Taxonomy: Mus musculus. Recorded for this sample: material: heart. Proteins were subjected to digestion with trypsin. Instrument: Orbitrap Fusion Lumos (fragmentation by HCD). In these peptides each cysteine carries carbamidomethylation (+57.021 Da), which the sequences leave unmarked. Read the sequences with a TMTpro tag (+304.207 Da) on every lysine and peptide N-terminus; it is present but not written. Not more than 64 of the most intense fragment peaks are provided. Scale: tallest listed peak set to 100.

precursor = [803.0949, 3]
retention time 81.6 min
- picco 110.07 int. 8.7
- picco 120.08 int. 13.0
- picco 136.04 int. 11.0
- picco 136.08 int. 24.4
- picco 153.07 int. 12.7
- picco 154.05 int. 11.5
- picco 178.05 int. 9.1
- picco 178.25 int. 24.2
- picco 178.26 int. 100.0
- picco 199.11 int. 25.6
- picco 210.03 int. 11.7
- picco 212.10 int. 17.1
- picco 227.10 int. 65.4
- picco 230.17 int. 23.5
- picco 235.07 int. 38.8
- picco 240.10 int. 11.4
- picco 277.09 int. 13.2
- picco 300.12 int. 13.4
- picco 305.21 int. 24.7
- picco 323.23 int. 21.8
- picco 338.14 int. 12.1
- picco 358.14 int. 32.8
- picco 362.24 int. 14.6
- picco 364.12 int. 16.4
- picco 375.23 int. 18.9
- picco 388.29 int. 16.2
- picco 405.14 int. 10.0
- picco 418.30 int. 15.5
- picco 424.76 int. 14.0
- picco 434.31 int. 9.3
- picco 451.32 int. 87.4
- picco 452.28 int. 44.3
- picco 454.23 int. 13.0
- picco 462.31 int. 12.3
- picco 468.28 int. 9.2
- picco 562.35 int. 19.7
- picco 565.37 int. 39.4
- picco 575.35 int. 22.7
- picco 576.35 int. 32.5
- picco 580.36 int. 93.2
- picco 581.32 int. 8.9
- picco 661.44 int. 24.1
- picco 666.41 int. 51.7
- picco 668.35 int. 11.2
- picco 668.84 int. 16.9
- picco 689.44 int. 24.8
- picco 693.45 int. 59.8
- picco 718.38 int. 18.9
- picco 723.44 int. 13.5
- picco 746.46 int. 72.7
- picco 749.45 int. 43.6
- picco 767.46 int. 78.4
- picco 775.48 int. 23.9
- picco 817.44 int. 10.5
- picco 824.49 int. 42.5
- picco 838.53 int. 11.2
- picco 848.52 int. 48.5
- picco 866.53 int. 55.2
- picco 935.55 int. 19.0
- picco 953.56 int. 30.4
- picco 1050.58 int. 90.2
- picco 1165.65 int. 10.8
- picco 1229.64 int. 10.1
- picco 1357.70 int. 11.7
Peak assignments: y1 451.32, y2 580.36, y3 693.45, y4 824.49, y6 1050.58, b1 452.28, b2 565.37, b3 666.41, b4 767.46, b5 866.53, b6 953.56, b8 1229.64, b9 1357.70, y2-H2O 562.35, b4-H2O 749.45, b5-H2O 848.52, b6-H2O 935.55, b8-CH4SO 1165.65, a5 838.53, internal PE-CO 199.11, internal PE 227.10, internal SM(+15.99) 235.07, internal M(+15.99)E 277.09, internal PEM 358.14, internal SM(+15.99)E 364.12, internal M(+15.99)EQ 405.14, F immonium 120.08, whole tag 305.21
Candidate peptides:
#1 FLTTVSM(+15.99)EQPEMLEK [secure, 99%]
Elemental formula: C94[13C]14H177N19[15N]4O33S2
Error: -1.8 ppm
Bond coverage: 12 of 14
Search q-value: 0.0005
Species: Mus musculus
Observed mass: 2406.263 Da